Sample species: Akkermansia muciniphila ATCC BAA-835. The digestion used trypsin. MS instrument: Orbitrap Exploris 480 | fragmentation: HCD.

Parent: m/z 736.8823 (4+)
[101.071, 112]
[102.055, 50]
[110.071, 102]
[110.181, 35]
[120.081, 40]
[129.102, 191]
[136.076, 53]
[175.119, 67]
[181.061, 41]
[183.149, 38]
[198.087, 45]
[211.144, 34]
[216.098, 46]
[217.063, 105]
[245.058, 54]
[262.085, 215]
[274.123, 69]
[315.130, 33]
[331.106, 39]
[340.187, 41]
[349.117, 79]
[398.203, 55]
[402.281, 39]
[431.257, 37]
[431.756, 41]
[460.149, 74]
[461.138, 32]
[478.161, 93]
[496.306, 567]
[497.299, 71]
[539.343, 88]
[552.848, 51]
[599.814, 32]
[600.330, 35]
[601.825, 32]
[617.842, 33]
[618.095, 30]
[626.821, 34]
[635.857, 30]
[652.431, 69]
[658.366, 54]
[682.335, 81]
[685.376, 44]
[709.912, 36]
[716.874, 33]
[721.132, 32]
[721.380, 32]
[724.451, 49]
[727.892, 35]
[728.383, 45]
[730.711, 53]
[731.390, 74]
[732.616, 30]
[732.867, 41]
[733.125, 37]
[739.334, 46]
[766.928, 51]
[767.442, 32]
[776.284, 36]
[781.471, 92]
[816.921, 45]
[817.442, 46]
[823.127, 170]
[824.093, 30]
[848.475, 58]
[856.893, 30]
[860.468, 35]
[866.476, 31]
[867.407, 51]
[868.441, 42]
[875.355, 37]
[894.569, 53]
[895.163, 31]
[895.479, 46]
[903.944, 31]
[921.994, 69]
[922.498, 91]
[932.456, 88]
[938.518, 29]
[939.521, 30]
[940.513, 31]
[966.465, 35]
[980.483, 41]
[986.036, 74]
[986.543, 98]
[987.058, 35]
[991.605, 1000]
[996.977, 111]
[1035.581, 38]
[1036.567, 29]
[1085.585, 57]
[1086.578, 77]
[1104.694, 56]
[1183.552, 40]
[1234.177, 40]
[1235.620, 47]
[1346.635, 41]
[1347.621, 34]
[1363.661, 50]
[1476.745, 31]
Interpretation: M[Oxidation]NSEPSNVVKFYNGEQIPLELHKVR (almost certain, 99%)
Modified residues: oxidation on M1; Chemical formula: C130H206N36O40S; Calculated mass: 2943.4913 Da; Share of listed intensity explained: 61%; Bonds covered: 19 of 24; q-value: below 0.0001; Measured neutral mass: 2943.500 Da
Fragment ions: 101.071 Q immonium, 102.055 E immonium, 110.071 H immonium, 120.081 F immonium, 136.076 Y immonium, 175.119 y1, 183.149 int(IP-CO), 198.087 b2-CH4SO, 211.144 int(IP), 245.058 b2-NH3, 262.085 b2, 315.130 int(GEQ), 331.106 b3-H2O, 340.187 int(PLE), 349.117 b3, 398.203 int(PSNV), 402.281 y3, 460.149 b4-H2O, 461.138 b4-NH3, 478.161 b4, 496.306 y8++, 539.343 y4, 552.848 y9++, 652.431 y5, 709.912 y12++, 732.616 precursor-NH3++++, 732.867 precursor-NH3++++ 13C, 733.125 precursor-NH3++++ 13C2, 766.928 y13++, 776.284 b7, 781.471 y6, 823.127 y21+++, 848.475 y14++, 856.893 b15++, 875.355 b8, 894.569 y7, 921.994 y15++, 922.498 y15++ 13C, 986.036 y16++, 986.543 y16++ 13C, 991.605 y8, 1035.581 y17++, 1104.694 y9, 1234.177 y21++